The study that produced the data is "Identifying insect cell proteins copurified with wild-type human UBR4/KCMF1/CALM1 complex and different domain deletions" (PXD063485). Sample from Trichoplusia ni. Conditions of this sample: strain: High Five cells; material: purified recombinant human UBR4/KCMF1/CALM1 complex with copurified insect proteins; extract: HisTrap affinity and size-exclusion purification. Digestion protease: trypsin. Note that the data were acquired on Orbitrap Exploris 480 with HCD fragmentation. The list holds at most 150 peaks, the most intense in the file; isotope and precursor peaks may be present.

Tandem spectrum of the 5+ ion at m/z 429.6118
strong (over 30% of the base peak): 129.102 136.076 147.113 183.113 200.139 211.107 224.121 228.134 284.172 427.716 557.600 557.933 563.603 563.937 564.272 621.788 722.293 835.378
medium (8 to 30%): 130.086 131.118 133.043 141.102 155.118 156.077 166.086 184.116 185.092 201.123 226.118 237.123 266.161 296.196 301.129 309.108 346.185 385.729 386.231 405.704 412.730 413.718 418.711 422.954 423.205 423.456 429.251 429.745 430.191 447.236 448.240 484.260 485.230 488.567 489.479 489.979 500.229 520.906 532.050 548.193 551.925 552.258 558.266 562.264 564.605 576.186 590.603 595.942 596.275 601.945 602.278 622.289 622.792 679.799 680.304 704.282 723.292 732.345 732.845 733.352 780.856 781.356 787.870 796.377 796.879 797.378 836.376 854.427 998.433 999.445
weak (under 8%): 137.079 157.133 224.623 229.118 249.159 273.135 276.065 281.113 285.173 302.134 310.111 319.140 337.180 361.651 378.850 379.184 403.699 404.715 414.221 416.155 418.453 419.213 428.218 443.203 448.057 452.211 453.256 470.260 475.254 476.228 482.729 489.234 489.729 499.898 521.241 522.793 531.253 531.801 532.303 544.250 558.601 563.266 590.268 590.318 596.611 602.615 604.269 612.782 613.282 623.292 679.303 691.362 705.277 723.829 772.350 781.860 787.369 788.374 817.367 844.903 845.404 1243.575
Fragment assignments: 129.10 y1-H2O, 130.09 y1-NH3, 133.04 immonium C(cam), 136.08 immonium Y, 137.08 immonium Y isotope, 147.11 y1, 200.14 a2, 201.12 internal ID-CO, 211.11 b2-NH3, 224.12 y3^2+, 224.62 y3^2+ isotope, 226.12 internal PQ, 228.13 b2, 229.12 internal ID, 266.16 y2-H2O, 273.14 internal YH-CO, 276.07 internal C(+57.02)D, 284.17 y2, 285.17 y2 isotope, 301.13 internal YH, 302.13 internal YH isotope, 361.65 y5^2+, 416.16 internal DYH, 447.24 y3, 448.24 y3 isotope, 453.26 internal PQAR, 488.57 y11^3+, 531.25 y12^3+, 544.25 y4-H2O, 562.26 y4, 563.27 y4 isotope, 563.60 y13^3+, 563.94 y13^3+ isotope, 564.27 y13^3+ 2nd isotope, 564.61 y13^3+ 3rd isotope, 576.19 internal C(+57.02)DYH, 590.32 internal PQARH, 601.95 y14^3+, 602.28 y14^3+ isotope, 602.62 y14^3+ 2nd isotope, 691.36 internal PQARHT, 704.28 y5-H2O, 722.29 y5, 723.29 y5 isotope, 723.83 y11-NH3^2+, 732.35 y11^2+, 732.85 y11^2+ isotope, 733.35 y11^2+ 2nd isotope, 787.37 y12-H2O^2+, 787.87 y12-H2O^2+ isotope, 788.37 y12-H2O^2+ 2nd isotope, 796.38 y12^2+, 796.88 y12^2+ isotope, 797.38 y12^2+ 2nd isotope, 817.37 y6-H2O, 835.38 y6, 836.38 y6 isotope, 844.90 y13^2+, 845.40 y13^2+ isotope, 998.43 y7
Candidate sequences:
  LNIDPQARHTYIC(+57.02)DYHK | 0.99
Monoisotopic mass: 2143.0269 Da; Cleavages seen: 12 of 16; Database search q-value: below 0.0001; Protein match: Histone deacetylase complex subunit SAP30 homolog (LOC113508515, A0A7E5X2H6); Protein's organism: Trichoplusia ni